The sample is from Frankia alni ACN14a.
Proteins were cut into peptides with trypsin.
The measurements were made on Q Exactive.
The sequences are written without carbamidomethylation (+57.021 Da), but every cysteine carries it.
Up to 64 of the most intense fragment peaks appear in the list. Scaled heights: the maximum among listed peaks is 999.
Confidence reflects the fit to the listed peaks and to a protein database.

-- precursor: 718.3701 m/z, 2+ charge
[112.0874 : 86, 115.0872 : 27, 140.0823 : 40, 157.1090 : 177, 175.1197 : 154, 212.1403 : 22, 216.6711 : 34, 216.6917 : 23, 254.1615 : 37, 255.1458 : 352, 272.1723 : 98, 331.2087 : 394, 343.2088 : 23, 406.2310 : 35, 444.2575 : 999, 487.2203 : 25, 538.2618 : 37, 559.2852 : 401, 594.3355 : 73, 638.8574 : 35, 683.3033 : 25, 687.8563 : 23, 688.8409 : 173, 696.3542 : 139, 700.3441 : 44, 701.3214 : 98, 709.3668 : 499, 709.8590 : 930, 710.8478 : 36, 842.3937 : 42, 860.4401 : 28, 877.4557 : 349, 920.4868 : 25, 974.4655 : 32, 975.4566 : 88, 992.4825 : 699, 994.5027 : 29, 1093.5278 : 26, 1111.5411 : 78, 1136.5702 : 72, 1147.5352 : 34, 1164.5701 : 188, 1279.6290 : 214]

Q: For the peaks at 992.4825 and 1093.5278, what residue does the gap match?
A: The two peaks differ by 101.0453; this matches threonine (T), residue mass 101.0477.

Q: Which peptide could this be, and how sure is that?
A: RPAPTAPADDTAPR
Probability correct: 0.99

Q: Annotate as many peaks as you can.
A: 112.09: immonium R-17, 157.11: y(1)-18, 175.12: y(1), 254.16: b(2), 255.15: y(2)-17, 272.17: y(2), 343.21: y(3), 444.26: y(4), 538.26: b(11)-18^2, 559.29: y(5), 594.34: b(6), 709.37: p-18^2, 709.86: p-17^2, 877.46: b(9), 974.47: b(10)-18, 975.46: b(10)-17, 992.48: b(10), 1093.53: b(11), 1111.54: y(11), 1136.57: a(12), 1147.54: b(12)-17, 1164.57: b(12), 1279.63: y(13)

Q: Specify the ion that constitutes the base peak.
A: Ion y(4) is the peak at m/z 444.2575: the last 4 residues (TAPR), charge 1+.

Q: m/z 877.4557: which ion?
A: The peak at m/z 877.4557 is assigned to b(9), which represents the first 9 residues (RPAPTAPAD), charge 1+.

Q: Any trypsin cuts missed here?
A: No site was missed.

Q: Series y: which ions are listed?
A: y1, y2, y3, y4, y5, y11 and y13.